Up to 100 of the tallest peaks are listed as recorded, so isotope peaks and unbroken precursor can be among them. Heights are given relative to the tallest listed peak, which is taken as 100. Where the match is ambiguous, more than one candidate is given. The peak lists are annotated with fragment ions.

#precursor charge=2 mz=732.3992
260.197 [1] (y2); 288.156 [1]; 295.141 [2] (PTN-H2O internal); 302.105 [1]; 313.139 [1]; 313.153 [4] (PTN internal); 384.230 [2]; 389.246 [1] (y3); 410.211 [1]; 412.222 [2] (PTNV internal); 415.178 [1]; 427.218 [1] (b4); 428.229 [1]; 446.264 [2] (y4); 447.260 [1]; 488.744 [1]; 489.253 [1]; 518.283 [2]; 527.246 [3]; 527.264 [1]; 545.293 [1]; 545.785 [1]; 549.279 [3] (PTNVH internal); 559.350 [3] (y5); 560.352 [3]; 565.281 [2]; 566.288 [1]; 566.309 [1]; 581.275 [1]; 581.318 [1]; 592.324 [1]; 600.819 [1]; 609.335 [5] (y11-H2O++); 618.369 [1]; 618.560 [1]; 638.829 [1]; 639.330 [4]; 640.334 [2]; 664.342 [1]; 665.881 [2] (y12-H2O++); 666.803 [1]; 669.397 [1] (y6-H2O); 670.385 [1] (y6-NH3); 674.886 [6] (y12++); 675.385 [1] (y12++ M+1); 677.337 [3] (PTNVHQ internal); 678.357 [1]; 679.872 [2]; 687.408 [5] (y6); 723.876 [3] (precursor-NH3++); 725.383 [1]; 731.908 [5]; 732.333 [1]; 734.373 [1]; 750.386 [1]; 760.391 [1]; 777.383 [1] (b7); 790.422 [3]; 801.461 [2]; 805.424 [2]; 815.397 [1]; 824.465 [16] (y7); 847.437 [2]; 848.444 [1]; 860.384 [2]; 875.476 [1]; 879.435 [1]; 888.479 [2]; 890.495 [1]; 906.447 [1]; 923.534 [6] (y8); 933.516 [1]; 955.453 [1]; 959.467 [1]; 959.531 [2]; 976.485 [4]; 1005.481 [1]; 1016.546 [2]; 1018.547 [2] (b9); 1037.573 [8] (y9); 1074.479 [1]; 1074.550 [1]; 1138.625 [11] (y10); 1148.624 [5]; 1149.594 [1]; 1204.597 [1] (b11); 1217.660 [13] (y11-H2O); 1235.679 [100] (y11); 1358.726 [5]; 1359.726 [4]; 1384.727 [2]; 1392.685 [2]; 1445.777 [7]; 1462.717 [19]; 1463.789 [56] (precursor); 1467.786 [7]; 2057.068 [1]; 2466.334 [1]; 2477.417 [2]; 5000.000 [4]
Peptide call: DLPTNVHQLGELK (99%)
Modifications: none
Monoisotopic mass: 1462.7780 Da
Error: +4.0 ppm
Bond coverage: 11 of 12

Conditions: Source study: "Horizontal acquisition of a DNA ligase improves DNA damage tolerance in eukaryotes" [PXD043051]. Source organism: Adineta vaga. Bdelloid rotifer Adineta vaga was exposed to X-ray radiation and its soluble proteome was compared with non-irradiated animals at several times after irradiation. The aim was to find proteins induced by ionizing radiation, such as a horizontally acquired DNA ligase. Recorded for this sample: material: whole animal soluble protein extract. The peptides result from digestion with trypsin. Acquisition was done on timsTOF Pro.